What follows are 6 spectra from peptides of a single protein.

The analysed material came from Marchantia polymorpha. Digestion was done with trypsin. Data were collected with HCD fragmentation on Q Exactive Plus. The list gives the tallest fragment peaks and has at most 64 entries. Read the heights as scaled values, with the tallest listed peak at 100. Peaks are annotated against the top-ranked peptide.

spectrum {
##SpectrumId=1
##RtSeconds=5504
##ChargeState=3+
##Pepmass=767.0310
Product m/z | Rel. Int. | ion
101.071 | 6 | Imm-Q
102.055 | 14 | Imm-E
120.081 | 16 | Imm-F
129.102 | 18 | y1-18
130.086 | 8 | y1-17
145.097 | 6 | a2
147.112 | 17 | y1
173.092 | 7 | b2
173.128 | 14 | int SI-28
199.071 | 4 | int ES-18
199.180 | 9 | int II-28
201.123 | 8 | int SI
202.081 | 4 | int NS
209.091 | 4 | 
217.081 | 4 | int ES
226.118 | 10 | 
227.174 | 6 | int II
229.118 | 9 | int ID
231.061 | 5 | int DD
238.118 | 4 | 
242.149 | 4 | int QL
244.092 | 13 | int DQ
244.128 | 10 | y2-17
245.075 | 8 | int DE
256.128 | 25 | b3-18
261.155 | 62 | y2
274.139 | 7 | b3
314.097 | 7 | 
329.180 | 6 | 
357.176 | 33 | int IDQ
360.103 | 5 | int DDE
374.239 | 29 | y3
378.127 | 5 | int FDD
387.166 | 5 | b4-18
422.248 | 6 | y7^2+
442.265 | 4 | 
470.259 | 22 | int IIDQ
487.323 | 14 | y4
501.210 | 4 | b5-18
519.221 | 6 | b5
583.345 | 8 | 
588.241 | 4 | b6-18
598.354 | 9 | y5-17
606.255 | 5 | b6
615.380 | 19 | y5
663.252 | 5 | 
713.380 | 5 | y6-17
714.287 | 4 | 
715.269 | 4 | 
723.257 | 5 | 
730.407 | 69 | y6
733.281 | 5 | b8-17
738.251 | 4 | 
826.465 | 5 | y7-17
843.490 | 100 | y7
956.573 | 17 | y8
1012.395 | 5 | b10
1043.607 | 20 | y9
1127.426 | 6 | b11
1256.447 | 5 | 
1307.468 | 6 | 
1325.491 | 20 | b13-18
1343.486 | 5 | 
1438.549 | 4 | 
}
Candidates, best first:
- ATTMNSGSFDDESIIDQLINK (prob. 99%)

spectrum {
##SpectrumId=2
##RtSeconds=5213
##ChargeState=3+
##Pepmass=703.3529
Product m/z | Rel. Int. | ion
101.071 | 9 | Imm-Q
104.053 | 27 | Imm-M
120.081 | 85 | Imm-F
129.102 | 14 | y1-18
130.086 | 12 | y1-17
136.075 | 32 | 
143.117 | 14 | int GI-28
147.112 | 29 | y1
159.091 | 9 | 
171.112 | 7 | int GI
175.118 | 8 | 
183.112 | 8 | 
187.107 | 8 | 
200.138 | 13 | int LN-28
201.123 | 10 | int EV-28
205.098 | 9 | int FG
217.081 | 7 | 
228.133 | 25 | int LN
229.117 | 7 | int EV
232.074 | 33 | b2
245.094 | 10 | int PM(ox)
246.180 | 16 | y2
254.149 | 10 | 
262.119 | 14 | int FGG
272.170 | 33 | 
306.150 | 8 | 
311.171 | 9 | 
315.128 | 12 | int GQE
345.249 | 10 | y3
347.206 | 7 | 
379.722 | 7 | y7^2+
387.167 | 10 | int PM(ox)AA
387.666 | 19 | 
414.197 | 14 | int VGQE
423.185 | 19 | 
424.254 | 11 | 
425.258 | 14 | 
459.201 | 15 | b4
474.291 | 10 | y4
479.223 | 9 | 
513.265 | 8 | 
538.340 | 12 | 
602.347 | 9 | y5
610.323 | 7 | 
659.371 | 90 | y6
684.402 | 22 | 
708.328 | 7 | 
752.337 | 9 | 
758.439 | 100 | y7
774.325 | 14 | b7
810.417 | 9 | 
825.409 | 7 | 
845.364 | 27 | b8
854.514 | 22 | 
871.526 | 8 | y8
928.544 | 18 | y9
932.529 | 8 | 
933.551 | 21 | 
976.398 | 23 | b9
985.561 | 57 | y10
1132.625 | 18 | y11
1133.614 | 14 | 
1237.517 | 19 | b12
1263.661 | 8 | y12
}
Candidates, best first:
- AC(cam)LNPM(ox)AAMFGGIVGQEVVK (prob. 99%)

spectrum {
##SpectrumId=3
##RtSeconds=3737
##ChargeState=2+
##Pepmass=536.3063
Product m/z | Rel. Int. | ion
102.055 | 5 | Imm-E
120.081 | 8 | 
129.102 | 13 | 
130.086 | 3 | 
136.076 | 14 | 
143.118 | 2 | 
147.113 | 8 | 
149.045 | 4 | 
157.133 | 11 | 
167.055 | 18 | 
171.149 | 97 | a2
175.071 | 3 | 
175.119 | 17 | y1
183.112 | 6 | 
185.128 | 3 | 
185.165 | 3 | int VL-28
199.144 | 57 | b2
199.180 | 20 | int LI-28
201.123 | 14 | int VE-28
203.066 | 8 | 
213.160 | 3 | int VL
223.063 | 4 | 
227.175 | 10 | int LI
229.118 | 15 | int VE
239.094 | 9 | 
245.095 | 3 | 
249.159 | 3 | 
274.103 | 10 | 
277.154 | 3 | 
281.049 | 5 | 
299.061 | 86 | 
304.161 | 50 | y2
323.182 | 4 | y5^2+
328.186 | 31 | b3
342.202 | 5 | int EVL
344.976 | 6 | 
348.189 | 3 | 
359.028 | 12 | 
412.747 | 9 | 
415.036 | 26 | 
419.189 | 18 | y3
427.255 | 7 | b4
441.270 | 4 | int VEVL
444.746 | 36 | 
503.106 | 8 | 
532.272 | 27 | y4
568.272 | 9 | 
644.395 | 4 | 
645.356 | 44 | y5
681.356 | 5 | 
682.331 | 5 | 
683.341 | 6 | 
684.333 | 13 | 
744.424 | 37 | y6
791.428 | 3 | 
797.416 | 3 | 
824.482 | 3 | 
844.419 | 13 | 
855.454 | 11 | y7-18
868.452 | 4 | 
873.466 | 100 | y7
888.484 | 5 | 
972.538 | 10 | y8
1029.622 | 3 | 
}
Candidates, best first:
- VVEVLIDER (prob. 99%)

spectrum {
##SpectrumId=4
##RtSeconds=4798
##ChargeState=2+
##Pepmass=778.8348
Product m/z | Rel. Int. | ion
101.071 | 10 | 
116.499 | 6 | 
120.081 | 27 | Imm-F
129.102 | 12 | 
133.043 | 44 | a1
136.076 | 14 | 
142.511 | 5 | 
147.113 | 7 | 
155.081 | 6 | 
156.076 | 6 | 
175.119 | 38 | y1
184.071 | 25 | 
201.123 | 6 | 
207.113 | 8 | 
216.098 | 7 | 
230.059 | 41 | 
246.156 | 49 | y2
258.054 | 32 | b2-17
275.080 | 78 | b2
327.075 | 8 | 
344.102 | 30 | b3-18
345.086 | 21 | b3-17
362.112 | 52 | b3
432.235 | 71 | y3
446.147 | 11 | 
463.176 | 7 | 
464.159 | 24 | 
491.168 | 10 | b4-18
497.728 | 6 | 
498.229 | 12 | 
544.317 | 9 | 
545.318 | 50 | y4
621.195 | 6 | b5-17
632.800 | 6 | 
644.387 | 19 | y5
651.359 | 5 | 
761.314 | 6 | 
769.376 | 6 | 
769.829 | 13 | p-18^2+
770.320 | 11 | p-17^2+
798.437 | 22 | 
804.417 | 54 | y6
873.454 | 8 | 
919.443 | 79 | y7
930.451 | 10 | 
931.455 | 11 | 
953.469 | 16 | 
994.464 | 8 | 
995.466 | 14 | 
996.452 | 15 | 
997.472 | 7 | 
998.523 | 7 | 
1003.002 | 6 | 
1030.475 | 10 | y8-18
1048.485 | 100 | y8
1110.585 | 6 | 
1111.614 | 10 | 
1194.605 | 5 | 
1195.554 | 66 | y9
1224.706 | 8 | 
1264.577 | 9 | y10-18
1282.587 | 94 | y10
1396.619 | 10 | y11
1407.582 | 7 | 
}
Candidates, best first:
- C(cam)NSFEDC(cam)VLWAR (prob. 99%)

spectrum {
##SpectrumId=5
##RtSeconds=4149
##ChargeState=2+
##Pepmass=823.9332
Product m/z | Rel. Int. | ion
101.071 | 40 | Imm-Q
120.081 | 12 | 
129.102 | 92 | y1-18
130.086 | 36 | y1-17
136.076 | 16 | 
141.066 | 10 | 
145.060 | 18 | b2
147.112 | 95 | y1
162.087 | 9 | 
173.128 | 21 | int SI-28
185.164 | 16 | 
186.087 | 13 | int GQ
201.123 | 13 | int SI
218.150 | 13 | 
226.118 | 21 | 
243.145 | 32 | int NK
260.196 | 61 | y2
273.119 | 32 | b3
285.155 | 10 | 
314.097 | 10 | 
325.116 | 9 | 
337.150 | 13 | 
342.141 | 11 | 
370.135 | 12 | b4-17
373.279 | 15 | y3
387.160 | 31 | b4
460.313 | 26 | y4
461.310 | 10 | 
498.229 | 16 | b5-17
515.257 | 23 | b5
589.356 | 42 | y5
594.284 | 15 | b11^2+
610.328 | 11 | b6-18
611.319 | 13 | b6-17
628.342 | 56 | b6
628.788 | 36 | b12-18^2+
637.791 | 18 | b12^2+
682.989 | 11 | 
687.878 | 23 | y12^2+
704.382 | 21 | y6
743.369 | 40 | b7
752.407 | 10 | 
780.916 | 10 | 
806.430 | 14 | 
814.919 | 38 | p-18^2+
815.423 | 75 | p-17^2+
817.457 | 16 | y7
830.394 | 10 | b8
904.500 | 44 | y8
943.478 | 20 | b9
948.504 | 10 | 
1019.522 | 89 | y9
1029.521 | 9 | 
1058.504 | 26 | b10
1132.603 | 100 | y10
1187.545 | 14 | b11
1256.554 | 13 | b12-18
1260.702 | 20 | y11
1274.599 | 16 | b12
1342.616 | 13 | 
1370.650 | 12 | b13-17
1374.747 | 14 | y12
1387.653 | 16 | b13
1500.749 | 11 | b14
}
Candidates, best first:
- SGQNKLDSIDESLLK (prob. 99%)

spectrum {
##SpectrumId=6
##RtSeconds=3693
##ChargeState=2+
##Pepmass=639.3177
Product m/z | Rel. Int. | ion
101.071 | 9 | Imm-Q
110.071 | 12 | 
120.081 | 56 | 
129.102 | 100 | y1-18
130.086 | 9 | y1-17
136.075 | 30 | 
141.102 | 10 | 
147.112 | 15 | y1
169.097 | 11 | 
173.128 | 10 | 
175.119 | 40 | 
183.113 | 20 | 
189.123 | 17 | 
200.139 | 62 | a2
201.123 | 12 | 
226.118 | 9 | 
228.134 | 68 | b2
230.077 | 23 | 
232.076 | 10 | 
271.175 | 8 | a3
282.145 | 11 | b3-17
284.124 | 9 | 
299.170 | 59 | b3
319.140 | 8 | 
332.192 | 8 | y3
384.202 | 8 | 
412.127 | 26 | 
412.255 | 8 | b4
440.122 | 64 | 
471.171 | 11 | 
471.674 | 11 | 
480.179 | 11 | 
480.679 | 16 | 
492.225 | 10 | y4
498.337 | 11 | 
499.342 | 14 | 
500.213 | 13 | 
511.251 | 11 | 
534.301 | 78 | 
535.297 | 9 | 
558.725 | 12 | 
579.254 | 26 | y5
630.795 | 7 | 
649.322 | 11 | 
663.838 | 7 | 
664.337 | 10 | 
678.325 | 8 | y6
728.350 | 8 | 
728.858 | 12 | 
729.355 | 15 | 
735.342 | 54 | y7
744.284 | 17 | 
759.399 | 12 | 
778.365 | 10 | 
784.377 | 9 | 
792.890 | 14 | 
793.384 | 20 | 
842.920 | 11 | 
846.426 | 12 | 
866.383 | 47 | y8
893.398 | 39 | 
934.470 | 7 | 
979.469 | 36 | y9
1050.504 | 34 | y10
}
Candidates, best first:
- NLALMGVSC(cam)GQK (prob. 99%)

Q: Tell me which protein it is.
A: E1 ubiquitin-activating enzyme (AXG93_421s1070, A0A176VKI0).

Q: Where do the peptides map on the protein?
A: SGQNKLDSIDESLLK (372-386), ACLNPMAAMFGGIVGQEVVK (394-413), NLALMGVSCGQK (486-497), VVEVLIDER (692-700), CNSFEDCVLWAR (701-712), ATTMNSGSFDDESIIDQLINK (817-837).

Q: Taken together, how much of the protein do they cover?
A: Of the 1055 residues in the protein, the peptides cover 89, or 8%.